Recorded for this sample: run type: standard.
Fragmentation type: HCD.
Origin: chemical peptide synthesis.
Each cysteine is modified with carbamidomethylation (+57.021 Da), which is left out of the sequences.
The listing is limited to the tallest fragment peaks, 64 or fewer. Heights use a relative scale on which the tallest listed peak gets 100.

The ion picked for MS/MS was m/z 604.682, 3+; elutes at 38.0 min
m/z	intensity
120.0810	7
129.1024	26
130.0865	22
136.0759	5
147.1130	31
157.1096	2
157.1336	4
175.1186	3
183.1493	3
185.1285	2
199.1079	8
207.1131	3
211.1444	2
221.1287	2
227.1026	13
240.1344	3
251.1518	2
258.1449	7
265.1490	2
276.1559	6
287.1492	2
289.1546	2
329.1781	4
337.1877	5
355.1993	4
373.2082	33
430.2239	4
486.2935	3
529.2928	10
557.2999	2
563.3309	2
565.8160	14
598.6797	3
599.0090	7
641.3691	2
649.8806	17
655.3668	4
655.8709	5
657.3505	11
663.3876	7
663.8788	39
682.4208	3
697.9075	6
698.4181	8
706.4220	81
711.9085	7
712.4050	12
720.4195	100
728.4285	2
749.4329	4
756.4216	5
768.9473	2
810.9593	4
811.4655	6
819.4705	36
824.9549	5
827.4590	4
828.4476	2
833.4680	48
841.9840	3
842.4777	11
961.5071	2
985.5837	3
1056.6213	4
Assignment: RCLVQVAFRPVLPEK, probability 99%
Modifications: only the fixed ones | Monoisotopic mass: 1811.0240 Da | Cleavages seen: 10 of 14
Annotated peaks: 120.08 -> imm F, 129.10 -> y1-H2O, 130.09 -> y1-NH3, 147.11 -> y1, 183.15 -> int(LP-CO), 199.11 -> int(PE-CO), 211.14 -> int(LP), 227.10 -> int(PE), 258.14 -> y2-H2O, 265.15 -> b4++, 276.16 -> y2, 329.18 -> b5++, 355.20 -> y3-H2O, 373.21 -> y3, 430.22 -> b3, 486.29 -> y4, 529.29 -> b4, 557.30 -> b9-NH3++, 565.82 -> b9++, 598.68 -> prec-H2O+++, 599.01 -> prec-NH3+++, 655.37 -> b11-NH3++, 655.87 -> b11-NH3++ isotope, 657.35 -> b5, 663.88 -> b11++, 682.42 -> y6, 711.91 -> b12-NH3++, 720.42 -> b12++, 728.43 -> a6, 756.42 -> b6, 768.95 -> b13++, 819.47 -> y14-H2O++, 824.95 -> b14-NH3++, 827.46 -> b7, 833.47 -> b14++, 985.58 -> y8, 1056.62 -> y9